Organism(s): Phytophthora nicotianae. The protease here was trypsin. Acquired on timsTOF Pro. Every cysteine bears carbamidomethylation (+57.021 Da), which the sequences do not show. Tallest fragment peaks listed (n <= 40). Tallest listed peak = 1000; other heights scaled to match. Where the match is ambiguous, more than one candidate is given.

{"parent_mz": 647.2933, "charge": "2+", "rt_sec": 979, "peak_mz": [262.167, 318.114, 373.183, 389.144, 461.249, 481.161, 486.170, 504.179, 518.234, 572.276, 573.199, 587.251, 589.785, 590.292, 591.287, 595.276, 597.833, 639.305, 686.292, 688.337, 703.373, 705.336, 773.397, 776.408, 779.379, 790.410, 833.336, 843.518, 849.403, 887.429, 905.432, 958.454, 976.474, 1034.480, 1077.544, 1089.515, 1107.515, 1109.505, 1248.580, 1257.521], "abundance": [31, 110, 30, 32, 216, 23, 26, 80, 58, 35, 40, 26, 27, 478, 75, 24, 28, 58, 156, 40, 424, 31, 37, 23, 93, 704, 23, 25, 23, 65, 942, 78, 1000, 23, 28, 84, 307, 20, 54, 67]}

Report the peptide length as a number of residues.
Number of residues: 12.

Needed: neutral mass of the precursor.
The neutral mass is 1292.572 Da, from (m/z − 1.00728) × 2.

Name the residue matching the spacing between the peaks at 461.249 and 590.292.
The match is glutamate (E): gap 129.043, residue mass 129.043.

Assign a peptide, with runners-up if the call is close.
DAMADSLEAQSR 99%

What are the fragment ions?
b_3 318.11, y_3-NH3 373.18, y_4 461.25, b_5-H2O 486.17, b_5 504.18, y_5-H2O 572.28, b_6-H2O 573.20, y_11++ 589.79, y_5 590.29, b_7-H2O 686.29, y_6 703.37, y_7 790.41, b_8 833.34, y_8-H2O 887.43, y_8 905.43, y_9-H2O 958.45, y_9 976.47, y_10-H2O 1089.52, y_10 1107.52

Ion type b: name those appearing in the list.
b3, b5 and b8.

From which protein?
DUF1640 domain-containing protein (L914_06018, W2LGS9), residues 107 to 118; number of other genes with the same peptide: 2.